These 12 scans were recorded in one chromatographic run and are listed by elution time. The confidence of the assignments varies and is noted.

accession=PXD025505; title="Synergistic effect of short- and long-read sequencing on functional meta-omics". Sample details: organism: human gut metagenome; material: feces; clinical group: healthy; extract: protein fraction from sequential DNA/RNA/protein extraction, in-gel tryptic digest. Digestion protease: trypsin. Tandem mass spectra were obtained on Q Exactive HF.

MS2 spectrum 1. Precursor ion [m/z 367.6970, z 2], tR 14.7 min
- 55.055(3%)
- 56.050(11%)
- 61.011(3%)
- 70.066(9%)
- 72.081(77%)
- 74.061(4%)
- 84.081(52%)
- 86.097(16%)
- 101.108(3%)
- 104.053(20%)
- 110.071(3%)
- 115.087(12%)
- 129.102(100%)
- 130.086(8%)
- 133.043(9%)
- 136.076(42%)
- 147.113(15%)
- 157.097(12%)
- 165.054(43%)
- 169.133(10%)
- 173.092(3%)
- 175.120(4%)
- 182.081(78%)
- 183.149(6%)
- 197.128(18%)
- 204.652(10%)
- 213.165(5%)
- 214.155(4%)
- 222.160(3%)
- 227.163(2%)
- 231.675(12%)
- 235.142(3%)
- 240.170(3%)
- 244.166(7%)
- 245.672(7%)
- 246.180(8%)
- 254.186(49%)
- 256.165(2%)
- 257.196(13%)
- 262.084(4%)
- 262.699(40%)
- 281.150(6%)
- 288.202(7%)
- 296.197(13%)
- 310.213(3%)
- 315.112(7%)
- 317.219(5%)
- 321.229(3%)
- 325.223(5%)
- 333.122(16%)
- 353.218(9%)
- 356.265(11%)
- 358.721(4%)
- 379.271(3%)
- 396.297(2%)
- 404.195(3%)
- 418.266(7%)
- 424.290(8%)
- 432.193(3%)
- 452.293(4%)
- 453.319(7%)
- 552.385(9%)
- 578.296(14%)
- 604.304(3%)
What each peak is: 72.081 (immonium V), 74.061 (immonium T), 84.081 (immonium K-NH3), 101.108 (immonium K), 129.102 (a2), 130.086 (y1-NH3), 133.043 (immonium C(cam)), 147.113 (y1), 157.097 (b2), 246.180 (y2), 315.112 (int. C(+57.02)TA-H2O), 317.219 (y3), 333.122 (int. C(+57.02)TA), 418.266 (y4), 432.193 (int. VC(+57.02)TA), 578.296 (y5)
Candidate peptides: {"GVC(+57.02)TAVK": 0.75}

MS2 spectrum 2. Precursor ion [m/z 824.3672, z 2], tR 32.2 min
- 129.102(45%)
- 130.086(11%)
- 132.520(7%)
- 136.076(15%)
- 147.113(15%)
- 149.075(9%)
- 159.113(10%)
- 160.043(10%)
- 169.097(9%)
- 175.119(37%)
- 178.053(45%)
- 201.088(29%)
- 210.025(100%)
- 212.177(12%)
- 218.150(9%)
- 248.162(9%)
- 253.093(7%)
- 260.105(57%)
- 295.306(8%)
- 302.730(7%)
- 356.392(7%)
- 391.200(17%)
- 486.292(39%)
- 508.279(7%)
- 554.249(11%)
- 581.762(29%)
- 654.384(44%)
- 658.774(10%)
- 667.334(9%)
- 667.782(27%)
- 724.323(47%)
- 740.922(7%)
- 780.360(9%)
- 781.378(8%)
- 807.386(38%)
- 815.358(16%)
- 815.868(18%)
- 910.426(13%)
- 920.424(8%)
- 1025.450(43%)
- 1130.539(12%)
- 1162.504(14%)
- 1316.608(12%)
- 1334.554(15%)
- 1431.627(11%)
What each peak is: 129.102 (y1-H2O), 130.086 (y1-NH3), 136.076 (immonium Y), 147.113 (y1), 201.088 (b2), 554.249 (y4), 581.762 (y9++), 658.774 (y11-H2O++), 667.334 (y5), 667.782 (y11++), 724.323 (y12++), 781.378 (y6), 815.358 (precursor-H2O++), 910.426 (y7), 1025.450 (y8), 1162.504 (y9), 1334.554 (y11)
Candidate peptides: {"AEIGDHDENIS(+27.99)YEK": 0.85}
Modifications: formylation on S11
Molecular formula: C69H102N18O29
Calculated mass: 1646.7060 Da
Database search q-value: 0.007

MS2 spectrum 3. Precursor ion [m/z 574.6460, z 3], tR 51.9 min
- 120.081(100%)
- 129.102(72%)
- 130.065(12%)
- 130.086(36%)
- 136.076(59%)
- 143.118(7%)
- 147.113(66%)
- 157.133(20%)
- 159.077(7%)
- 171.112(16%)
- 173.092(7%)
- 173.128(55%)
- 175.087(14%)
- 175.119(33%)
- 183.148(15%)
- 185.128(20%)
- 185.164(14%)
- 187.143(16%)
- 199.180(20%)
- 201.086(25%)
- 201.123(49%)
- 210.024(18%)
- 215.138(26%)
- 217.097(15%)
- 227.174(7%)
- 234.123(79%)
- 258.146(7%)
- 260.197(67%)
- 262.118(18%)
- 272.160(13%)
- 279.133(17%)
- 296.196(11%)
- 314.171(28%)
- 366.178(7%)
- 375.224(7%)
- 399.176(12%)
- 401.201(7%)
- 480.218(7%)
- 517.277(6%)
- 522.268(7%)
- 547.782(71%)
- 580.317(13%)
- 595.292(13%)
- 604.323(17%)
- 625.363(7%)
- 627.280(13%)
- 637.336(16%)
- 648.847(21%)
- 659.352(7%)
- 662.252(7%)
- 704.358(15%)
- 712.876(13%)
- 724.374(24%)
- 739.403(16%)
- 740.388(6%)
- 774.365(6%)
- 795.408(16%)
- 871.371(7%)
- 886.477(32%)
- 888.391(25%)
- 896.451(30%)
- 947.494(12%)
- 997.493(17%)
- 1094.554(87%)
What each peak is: 136.076 (immonium Y), 173.128 (a2), 175.119 (y1), 201.123 (b2), 272.160 (int. SIA), 296.196 (b3-H2O), 314.171 (int. IAE), 401.201 (int. SIAE), 547.782 (y10++), 604.323 (y11++), 637.336 (y5), 704.358 (y13++), 724.374 (y6), 795.408 (y7), 896.451 (y8), 997.493 (y9), 1094.554 (y10)
Candidate peptides: {"ISIAELPTTASYGNKR with an M+1 precursor": 0.99}
Modifications: none
Molecular formula: C75H125N21O25
Calculated mass: 1719.9155 Da
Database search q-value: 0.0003

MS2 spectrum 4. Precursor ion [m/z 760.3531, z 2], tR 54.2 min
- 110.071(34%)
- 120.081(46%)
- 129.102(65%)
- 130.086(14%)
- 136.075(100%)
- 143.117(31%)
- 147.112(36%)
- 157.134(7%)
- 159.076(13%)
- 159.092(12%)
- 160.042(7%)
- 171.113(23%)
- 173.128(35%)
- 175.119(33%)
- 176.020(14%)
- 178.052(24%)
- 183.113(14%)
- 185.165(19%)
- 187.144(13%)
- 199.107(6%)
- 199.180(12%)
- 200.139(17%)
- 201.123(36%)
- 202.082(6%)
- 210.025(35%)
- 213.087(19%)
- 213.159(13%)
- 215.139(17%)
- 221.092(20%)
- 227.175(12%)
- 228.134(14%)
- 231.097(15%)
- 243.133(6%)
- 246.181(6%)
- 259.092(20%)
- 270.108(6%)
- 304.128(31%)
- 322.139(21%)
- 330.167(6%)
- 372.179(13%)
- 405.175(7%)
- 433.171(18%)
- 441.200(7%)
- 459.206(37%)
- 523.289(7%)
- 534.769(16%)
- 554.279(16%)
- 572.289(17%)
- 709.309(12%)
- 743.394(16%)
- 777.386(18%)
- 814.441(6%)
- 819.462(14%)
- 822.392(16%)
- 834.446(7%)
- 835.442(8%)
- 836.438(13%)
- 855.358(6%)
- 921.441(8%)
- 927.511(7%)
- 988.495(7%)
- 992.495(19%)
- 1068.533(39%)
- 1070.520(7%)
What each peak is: 129.102 (y1-H2O), 130.086 (y1-NH3), 136.075 (immonium Y), 147.112 (y1), 221.092 (b2), 246.181 (y2), 270.108 (int. PDG), 304.128 (b3-H2O), 322.139 (b3), 433.171 (b4-H2O), 523.289 (y4), 534.769 (y9++), 1068.533 (y9)
Candidate peptides: {"YGTEPDGYINYVK with an M+1 precursor": 0.45}

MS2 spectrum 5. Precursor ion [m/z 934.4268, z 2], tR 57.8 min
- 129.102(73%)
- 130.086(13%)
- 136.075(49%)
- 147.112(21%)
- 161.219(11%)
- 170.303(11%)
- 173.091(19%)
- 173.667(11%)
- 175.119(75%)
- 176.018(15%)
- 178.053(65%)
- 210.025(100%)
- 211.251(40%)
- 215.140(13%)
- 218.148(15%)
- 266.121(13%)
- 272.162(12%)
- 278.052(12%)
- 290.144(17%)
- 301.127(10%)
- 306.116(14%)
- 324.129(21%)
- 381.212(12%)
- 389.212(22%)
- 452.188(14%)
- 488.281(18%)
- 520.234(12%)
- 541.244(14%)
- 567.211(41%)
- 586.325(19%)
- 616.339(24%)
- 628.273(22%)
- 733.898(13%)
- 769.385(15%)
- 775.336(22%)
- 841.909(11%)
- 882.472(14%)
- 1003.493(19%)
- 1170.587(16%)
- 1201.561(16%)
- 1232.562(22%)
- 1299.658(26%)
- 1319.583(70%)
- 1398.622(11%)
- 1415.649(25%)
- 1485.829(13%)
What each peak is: 129.102 (y1-H2O), 130.086 (y1-NH3), 136.075 (immonium Y), 147.112 (y1), 218.148 (y2), 306.116 (b3-H2O), 324.129 (b3), 381.212 (y3), 452.188 (b4), 541.244 (y4), 567.211 (b5), 628.273 (y5), 775.336 (y6), 1201.561 (y10), 1398.622 (y12-NH3), 1415.649 (y12)
Candidate peptides: {"ADHQDVANQLFSC(+57.02)YAK with an M+1 precursor": 0.99}
Modifications: carbamidomethylation on C13
Molecular formula: C80H119N23O27S
Calculated mass: 1865.8366 Da
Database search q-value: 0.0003

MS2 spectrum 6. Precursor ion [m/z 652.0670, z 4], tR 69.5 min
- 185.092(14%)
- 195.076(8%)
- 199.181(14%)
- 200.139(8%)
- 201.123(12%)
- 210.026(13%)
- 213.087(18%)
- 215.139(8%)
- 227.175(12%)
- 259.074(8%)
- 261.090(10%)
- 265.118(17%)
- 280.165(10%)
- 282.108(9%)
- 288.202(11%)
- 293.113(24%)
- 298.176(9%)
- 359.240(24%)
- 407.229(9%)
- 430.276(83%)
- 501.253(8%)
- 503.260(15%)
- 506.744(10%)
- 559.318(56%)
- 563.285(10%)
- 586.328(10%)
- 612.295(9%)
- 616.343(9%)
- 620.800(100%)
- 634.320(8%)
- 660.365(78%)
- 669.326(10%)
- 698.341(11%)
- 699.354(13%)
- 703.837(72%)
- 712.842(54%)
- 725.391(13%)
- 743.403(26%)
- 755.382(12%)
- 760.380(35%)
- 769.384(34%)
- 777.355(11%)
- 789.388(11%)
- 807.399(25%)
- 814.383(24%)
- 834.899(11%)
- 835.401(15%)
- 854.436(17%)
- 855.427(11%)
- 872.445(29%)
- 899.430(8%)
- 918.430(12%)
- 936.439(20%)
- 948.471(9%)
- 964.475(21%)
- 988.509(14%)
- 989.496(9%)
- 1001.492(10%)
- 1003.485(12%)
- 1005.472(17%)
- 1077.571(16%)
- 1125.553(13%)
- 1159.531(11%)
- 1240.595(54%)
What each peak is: 185.092 (int. PS), 201.123 (int. SL), 213.087 (int. DP), 215.139 (int. TL), 261.090 (int. ME), 265.118 (a2), 280.165 (y5++), 288.202 (y2), 293.113 (b2), 298.176 (int. PSL), 359.240 (y3), 430.276 (y4), 506.744 (b8++), 559.318 (y5), 563.285 (b9++), 620.800 (b10++), 660.365 (y6), 669.326 (b11++), 699.354 (b5), 703.837 (b12-H2O++), 712.842 (b12++), 743.403 (y7-CH4SO), 760.380 (b13-H2O++), 769.384 (b13++), 789.388 (y7-H2O), 807.399 (y7), 814.383 (b6), 834.899 (b14++), 835.401 (b14++ 13C), 872.445 (y8-CH4SO), 899.430 (b15++), 918.430 (y8-H2O), 936.439 (y8), 1003.485 (y9-CH4SO), 1240.595 (b10)
Candidate peptides: {"YEIHRDPTLDPSLMEM(+15.99)TEAALR with an M+1 precursor": 0.99}
Modifications: oxidation on M16
Molecular formula: C111H178N30O38S2
Calculated mass: 2603.2360 Da
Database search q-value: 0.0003

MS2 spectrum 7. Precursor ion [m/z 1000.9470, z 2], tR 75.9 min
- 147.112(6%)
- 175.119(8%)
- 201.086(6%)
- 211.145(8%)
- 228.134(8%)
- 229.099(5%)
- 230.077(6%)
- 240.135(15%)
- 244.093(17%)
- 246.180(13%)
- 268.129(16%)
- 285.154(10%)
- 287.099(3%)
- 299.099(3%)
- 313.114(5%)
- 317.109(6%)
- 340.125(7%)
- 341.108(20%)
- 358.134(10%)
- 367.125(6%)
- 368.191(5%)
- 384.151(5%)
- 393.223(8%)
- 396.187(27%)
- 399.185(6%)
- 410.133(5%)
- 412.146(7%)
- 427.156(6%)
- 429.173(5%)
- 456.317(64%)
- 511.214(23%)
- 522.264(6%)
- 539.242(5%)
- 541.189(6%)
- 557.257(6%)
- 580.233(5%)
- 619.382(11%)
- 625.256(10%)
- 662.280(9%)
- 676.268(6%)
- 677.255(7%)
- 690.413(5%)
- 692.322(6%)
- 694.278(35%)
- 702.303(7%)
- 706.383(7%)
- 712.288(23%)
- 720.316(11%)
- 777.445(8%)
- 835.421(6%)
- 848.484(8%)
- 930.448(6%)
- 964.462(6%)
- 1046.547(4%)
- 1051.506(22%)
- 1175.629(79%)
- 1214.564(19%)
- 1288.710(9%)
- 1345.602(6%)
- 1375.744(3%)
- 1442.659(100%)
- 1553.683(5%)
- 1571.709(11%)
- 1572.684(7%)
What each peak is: 175.119 (y1), 244.093 (int. DGA), 287.099 (int. NDG), 340.125 (b4-H2O), 341.108 (b4-NH3), 358.134 (b4), 393.223 (y3), 412.146 (b5-NH3), 429.173 (b5), 522.264 (y4), 541.189 (b6-NH3), 706.383 (y6), 835.421 (y7), 964.462 (y8), 1051.506 (y9), 1214.564 (y10), 1345.602 (y11), 1442.659 (y12), 1553.683 (y13-H2O), 1571.709 (y13)
Candidate peptides: {"ANDGAEPMYSEEALEAFR with an M+1 precursor": 0.98}
Modifications: none
Molecular formula: C85H126N22O32S
Calculated mass: 1998.8629 Da
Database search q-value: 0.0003

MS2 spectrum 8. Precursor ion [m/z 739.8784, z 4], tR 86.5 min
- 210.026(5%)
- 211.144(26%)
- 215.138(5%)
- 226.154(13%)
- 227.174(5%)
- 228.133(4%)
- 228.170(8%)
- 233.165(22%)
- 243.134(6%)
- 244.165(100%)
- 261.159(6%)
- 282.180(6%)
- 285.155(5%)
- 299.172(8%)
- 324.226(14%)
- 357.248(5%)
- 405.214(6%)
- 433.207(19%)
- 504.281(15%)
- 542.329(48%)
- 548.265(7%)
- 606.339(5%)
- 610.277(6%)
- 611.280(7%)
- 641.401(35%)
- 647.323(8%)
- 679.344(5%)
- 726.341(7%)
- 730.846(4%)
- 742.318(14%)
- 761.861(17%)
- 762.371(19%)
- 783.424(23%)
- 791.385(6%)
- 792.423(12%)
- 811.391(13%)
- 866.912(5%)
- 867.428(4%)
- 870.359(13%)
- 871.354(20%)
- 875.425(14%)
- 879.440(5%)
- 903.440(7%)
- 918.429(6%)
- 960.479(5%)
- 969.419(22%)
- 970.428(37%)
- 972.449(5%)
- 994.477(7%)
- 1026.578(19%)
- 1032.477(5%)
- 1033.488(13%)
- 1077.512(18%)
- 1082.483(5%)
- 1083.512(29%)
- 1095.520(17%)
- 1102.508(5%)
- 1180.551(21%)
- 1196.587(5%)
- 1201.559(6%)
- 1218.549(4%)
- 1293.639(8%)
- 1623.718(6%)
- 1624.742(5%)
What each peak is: 211.144 (b2-NH3), 226.154 (y2-H2O), 228.170 (b2), 244.165 (y2), 282.180 (int. AIP), 285.155 (int. VGGA), 299.172 (int. GGAI), 357.248 (y3), 405.214 (int. KFE), 504.281 (b4), 542.329 (y6), 641.401 (y7), 730.846 (b13++), 918.429 (b8), 1032.477 (b9), 1033.488 (b9 13C), 1218.549 (b11), 1623.718 (b14)
Candidate peptides: {"VKFEPMDANGEELYKFESTVVGGAIPK with an M+1 precursor": 0.45, "VKFEPMDANGEEIYKFESTVVGGAIPK with an M+1 precursor": 0.45}

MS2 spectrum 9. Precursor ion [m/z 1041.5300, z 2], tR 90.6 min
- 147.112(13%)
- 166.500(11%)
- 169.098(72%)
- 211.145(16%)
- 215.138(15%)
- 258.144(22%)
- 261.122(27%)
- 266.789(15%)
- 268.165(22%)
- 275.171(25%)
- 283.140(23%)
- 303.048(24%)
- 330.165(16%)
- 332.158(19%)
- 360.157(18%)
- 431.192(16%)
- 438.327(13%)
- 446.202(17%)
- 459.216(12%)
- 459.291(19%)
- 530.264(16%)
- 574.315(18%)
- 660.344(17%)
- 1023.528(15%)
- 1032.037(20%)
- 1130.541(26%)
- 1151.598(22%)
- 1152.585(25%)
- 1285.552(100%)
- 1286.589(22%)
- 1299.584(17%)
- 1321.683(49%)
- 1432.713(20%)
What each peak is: 147.112 (y1), 258.144 (y2-NH3), 261.122 (b2), 275.171 (y2), 283.140 (int. PAN), 330.165 (int. TLD), 332.158 (b3), 446.202 (b4), 459.291 (y4), 574.315 (y5), 1032.037 (precursor-H2O++), 1151.598 (y10), 1321.683 (y12)
Candidate peptides: {"YPANWKGLSFETLDAIQK with an M+1 precursor": 0.45, "YPAN(+0.98)WKGLSFETLDAIQK": 0.45}

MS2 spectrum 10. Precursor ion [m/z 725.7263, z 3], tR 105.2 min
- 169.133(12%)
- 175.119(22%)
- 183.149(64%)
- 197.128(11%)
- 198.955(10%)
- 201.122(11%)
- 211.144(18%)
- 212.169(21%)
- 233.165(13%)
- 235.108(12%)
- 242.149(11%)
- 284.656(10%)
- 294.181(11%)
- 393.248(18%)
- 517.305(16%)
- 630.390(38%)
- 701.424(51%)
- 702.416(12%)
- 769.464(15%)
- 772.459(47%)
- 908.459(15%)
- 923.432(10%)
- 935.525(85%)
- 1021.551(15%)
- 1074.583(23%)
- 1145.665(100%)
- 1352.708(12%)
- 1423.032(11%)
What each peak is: 169.133 (int. PV-CO), 175.119 (y1), 183.149 (int. PI-CO), 197.128 (int. PV), 211.144 (int. PI), 235.108 (int. YA), 242.149 (int. LQ), 294.181 (int. PPV), 393.248 (int. PPVV), 517.305 (y4), 630.390 (y5), 701.424 (y6), 769.464 (y14++), 772.459 (y7), 935.525 (y8), 1145.665 (y10)
Candidate peptides: {"GSMFNTPPVVPIYAALQTLR": 0.90}
Modifications: none
Molecular formula: C100H159N25O27S
Calculated mass: 2174.1558 Da
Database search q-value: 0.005

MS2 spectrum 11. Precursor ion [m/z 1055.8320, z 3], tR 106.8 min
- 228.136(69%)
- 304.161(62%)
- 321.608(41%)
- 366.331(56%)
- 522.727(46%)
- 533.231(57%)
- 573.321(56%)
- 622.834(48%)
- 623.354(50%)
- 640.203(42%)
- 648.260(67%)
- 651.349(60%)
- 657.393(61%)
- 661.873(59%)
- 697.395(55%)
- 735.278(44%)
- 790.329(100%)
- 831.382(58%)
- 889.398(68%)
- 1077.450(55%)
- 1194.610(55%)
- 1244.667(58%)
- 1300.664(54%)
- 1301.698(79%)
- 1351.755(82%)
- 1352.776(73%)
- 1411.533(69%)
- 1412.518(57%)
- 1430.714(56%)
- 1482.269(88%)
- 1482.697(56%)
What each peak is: 304.161 (y2), 533.231 (y4), 648.260 (y5), 790.329 (y7), 889.398 (y8), 1077.450 (y10)
Candidate peptides: {"ITNIDLAAANDAIC(+57.02)IALC(+57.02)SSGMVAADNDER with an M+1 precursor": 0.55}

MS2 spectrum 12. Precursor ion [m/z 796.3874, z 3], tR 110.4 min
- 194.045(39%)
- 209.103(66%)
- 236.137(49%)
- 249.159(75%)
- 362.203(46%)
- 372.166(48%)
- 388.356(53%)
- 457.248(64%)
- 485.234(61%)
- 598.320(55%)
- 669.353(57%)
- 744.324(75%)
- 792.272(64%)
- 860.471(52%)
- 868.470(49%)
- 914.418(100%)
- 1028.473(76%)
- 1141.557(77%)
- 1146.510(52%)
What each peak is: 485.234 (b4-H2O), 598.320 (b5-H2O), 744.324 (y6), 1028.473 (y9), 1141.557 (y10)
Candidate peptides: {"EPYILATENDVLNGLGMMFMK with an M+1 precursor": 0.80, "EPYILATEN(+0.98)DVLNGLGMMFMK": 0.10}